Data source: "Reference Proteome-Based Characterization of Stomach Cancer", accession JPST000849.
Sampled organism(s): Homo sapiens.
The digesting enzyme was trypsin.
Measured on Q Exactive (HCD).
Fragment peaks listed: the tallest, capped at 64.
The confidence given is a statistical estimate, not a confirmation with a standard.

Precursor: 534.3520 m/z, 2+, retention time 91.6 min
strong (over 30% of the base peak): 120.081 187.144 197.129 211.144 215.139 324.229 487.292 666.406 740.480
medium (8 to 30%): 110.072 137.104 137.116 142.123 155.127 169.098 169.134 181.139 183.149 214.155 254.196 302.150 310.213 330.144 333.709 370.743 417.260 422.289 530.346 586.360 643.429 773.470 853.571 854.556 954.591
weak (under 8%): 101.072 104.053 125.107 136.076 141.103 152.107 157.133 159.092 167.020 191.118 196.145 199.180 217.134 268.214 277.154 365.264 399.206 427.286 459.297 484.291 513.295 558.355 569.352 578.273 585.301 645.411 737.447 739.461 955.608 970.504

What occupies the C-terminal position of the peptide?
K (lysine).

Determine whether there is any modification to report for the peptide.
Modified: yes (a heavy SILAC label on K9).

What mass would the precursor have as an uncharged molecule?
Mass (neutral) 1066.689 Da, computed as (m/z − 1.00728) × 2.

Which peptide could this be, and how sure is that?
* LTIPILYVK[Label:13C(6)15N(2)]	very high

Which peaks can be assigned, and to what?
y_1 = 155.127, y_2 = 254.196, y_3 = 417.260, y_4 = 530.346, y_5 = 643.429, y_6 = 740.480, y_6(2+) = 370.743, y_7 = 853.571, y_7(2+) = 427.286, b_2 = 215.139, y_1-18 = 137.116, b_2-18 = 197.129, b_3-18 = 310.213, a_2 = 187.144, int. IPI = 324.229, int. PILY = 487.292, int. PILYV = 586.360, imm(Y) = 136.076

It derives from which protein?
Glycogen synthase kinase-3 alpha (GSK3A, P49840), residues 214 to 222.

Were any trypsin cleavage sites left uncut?
Missed cleavages: none.

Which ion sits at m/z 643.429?
The signal at m/z 643.429 corresponds to y_5, namely the last 5 residues (ILYVK), charge 1+.